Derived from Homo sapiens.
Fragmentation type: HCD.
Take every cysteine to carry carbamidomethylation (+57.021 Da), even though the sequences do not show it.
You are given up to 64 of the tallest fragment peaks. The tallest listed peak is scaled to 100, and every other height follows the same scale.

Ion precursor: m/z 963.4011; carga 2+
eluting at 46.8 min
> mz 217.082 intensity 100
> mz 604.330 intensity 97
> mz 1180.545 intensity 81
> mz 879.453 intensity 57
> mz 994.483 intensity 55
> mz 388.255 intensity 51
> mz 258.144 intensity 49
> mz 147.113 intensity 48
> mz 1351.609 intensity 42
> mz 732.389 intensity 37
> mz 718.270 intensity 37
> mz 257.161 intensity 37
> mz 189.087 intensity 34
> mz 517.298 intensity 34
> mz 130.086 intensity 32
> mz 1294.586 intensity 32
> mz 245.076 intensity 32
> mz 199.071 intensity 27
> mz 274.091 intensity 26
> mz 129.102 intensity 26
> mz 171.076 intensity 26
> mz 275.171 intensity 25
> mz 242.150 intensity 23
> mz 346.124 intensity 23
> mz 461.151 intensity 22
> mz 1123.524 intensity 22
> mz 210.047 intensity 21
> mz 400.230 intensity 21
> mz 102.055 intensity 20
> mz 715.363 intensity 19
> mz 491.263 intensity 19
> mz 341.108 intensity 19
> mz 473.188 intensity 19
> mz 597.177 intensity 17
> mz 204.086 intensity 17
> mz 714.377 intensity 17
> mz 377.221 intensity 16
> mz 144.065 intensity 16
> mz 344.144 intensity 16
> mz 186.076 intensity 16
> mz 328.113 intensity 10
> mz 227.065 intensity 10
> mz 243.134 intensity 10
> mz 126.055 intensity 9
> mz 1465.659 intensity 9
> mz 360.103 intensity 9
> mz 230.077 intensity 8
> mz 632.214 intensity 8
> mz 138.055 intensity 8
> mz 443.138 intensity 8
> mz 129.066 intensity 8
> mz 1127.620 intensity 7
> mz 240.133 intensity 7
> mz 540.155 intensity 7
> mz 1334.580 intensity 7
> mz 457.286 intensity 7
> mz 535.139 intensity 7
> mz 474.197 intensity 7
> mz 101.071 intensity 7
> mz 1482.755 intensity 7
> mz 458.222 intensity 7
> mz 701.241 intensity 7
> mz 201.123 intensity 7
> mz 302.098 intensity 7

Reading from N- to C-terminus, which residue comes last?
Residue: lysine (K).

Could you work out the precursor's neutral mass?
The calculation (m/z − 1.00728) × 2 returns 1924.788 Da.

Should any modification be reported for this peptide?
Modifications to report: none.

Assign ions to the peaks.
217.082 b2, 604.330 y5, 1180.545 y10, 879.453 y7, 994.483 y8, 388.255 y3, 258.144 y2-NH3, 147.113 y1, 1351.609 y12, 732.389 y6, 257.161 y2-H2O, 189.087 a2, 517.298 y4, 130.086 y1-NH3, 1294.586 y11, 245.076 int(DE), 199.071 b2-H2O, 129.102 y1-H2O, 275.171 y2, 242.150 int(LQ), 346.124 b3, 461.151 b4, 1123.524 y9, 102.055 immonium E, 715.363 y6-NH3, 714.377 y6-H2O, 328.113 b3-H2O, 227.065 int(DE-H2O), 243.134 int(EL), 1465.659 y13, 360.103 int(DED), 230.077 int(DN), 632.214 b6, 443.138 b4-H2O, 1334.580 y12-NH3, 101.071 immonium Q, 458.222 int(QSEL), 302.098 int(GED)

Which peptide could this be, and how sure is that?
TDEDNGNGEDFQSELQK, confident, 99%

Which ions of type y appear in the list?
y1, y2, y3, y4, y5, y6, y7, y8, y9, y10, y11, y12 and y13.

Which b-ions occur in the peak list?
b2, b3, b4 and b6.

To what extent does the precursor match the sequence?
Calculated m/z: 963.4034; error: -2.4 ppm.

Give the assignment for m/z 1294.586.
The ion y11 gives the peak at m/z 1294.586; it corresponds to the last 11 residues (NGEDFQSELQK), charge 1+.